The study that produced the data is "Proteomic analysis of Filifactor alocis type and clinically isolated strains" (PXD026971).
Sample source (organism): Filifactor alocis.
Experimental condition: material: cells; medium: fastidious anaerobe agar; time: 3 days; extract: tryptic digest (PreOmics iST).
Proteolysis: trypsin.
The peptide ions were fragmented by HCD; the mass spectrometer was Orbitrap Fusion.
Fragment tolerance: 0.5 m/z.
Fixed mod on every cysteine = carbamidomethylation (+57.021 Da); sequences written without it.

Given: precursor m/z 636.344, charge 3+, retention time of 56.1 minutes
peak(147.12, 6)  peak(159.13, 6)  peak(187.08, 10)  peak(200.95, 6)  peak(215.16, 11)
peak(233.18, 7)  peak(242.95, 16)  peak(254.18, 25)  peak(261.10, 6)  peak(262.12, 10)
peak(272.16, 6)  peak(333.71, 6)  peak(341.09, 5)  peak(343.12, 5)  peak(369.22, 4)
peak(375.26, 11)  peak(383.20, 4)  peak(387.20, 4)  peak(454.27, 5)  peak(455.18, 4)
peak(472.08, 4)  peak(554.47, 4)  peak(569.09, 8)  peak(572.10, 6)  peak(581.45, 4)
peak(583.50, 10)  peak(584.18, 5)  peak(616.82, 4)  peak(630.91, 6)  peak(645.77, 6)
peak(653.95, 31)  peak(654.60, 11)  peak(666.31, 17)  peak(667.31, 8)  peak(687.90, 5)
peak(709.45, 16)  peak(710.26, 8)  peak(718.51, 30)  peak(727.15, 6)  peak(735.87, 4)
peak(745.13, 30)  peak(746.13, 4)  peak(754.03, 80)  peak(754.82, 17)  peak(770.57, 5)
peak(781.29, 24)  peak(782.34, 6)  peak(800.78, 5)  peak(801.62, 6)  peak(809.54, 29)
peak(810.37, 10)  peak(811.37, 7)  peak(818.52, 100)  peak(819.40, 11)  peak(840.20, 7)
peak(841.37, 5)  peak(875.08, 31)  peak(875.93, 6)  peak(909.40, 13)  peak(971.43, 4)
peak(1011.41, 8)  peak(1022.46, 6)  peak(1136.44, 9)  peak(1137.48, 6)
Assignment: GTIEAEGINIKDYKLDK
ID confidence: 99%
PTMs: none
Elemental formula: C84H139N21O29
Calculated mass: 1906.0048 Da
Explained intensity: 60%
Bond coverage: 13 of 16
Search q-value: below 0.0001
Fragment matches:
147.12  y1
159.13  b2
262.12  y2
272.16  b3
333.71  y5(2+)
375.26  y3
383.20  b4-H2O
472.08  b5
569.09  y9(2+)
653.95  y11(2+)
666.31  y5
667.31  y5 13C
709.45  y12-H2O(2+)
718.51  y12(2+)
754.03  y13(2+)
781.29  y6
782.34  y6 13C
809.54  y14-H2O(2+)
818.52  y14(2+)
875.08  y15(2+)
909.40  y7
1022.46  y8
1136.44  y9
1137.48  y9 13C